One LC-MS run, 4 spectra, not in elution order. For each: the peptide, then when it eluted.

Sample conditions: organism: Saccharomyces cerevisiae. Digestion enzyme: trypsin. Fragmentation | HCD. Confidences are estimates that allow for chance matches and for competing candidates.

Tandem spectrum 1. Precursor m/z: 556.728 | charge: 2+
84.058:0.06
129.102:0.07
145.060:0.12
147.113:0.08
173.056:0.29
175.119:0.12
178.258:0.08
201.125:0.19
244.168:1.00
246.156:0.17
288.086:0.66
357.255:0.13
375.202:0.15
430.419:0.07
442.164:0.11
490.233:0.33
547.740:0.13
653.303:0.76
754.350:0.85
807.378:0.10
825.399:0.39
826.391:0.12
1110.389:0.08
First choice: DGDATYDEAR
Match probability: 0.99
Fragment matches: {"a2": 145.06, "b2": 173.06, "y1": 175.12, "y2": 246.16, "b3": 288.09, "y3": 375.20, "b5-H2O": 442.16, "y4": 490.23, "y5": 653.30, "y6": 754.35, "y7-H2O": 807.38, "y7": 825.40}
Elution time: 47.7 minutes

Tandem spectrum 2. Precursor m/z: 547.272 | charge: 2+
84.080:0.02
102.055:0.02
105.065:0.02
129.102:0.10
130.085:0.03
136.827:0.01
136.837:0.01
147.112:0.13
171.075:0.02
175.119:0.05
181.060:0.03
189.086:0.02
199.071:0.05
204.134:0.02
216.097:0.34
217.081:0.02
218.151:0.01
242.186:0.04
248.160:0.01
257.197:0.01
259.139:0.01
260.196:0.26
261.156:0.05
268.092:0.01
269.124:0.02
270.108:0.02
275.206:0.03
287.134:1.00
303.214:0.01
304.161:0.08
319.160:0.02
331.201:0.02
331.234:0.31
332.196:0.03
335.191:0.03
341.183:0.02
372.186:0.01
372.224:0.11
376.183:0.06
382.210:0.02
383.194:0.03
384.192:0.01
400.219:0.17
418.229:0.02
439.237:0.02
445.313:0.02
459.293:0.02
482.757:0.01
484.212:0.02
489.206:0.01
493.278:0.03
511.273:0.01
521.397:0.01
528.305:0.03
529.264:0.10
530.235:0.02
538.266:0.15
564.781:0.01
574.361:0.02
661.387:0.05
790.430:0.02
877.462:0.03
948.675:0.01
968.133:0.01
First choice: ESSESEAVKK
Match probability: 0.99
Fragment matches: {"imm(K-NH3)": 84.08, "a1": 102.06, "y1-H2O": 129.10, "y1-NH3": 130.09, "y1": 147.11, "a2": 189.09, "b2-H2O": 199.07, "b2": 217.08, "y2-H2O": 257.20, "y2": 275.21, "y6^2": 331.20, "y8^2": 439.24, "y4": 445.31, "y9^2": 482.76, "p-H2O^2": 538.27, "y5": 574.36, "y6": 661.39, "y7": 790.43, "y8": 877.46}
Elution time: 29.5 minutes

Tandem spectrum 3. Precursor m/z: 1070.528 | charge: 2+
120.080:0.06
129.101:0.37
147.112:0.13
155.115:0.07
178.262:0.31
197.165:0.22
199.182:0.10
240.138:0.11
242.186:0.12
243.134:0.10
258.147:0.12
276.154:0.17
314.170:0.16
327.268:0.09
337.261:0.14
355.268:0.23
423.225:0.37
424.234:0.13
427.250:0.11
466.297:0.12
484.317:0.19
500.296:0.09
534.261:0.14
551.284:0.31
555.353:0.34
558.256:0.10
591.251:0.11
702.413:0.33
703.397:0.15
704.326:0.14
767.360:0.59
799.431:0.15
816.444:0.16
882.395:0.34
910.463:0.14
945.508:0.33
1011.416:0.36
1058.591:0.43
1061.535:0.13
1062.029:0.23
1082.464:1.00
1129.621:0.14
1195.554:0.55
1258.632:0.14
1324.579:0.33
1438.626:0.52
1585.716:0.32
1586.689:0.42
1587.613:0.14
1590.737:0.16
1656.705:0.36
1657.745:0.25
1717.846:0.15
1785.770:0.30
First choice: KLIEAFNEIAEDSEQFEK
Match probability: 0.99
Fragment matches: {"imm(F)": 120.08, "y1-H2O": 129.10, "y1": 147.11, "b2": 242.19, "int IE": 243.13, "y2-H2O": 258.15, "y2": 276.15, "int IEA": 314.17, "b3-H2O": 337.26, "b3": 355.27, "y3": 423.23, "b4-H2O": 466.30, "b4": 484.32, "y4-NH3": 534.26, "y4": 551.28, "b5": 555.35, "b6": 702.41, "y6": 767.36, "b7-NH3": 799.43, "y7": 882.40, "b8": 945.51, "y8": 1011.42, "b9": 1058.59, "p-H2O^2": 1061.54, "p-NH3^2": 1062.03, "y9": 1082.46, "b10": 1129.62, "y10": 1195.55, "y11": 1324.58, "y12": 1438.63, "y13": 1585.72, "b15": 1717.85, "y15": 1785.77}
Elution time: 97.0 minutes

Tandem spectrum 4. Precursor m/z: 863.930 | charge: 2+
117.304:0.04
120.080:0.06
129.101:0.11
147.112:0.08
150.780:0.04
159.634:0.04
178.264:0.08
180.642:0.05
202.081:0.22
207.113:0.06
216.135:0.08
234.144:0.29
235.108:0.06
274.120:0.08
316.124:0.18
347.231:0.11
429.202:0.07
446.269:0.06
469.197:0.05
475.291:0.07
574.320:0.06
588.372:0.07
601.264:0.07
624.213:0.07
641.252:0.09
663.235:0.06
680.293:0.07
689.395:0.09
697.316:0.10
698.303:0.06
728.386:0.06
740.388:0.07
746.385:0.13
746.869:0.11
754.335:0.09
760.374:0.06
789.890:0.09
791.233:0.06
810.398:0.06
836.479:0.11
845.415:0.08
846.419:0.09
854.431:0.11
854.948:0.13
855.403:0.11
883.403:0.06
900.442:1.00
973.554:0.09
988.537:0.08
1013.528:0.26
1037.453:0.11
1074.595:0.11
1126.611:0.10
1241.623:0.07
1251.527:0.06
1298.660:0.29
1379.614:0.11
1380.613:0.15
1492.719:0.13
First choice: NSNLGDIIPNDQGEIK
Match probability: 0.99
Fragment matches: {"y1-H2O": 129.10, "y1": 147.11, "b2": 202.08, "b3": 316.12, "b4": 429.20, "y4": 446.27, "b5-NH3": 469.20, "y5": 574.32, "b6": 601.26, "int PNDQGE": 641.25, "b7-NH3": 697.32, "b8-NH3": 810.40, "y8-NH3": 883.40, "y8": 900.44, "y9": 1013.53, "y10": 1126.61, "y11": 1241.62, "y12": 1298.66}
Elution time: 82.5 minutes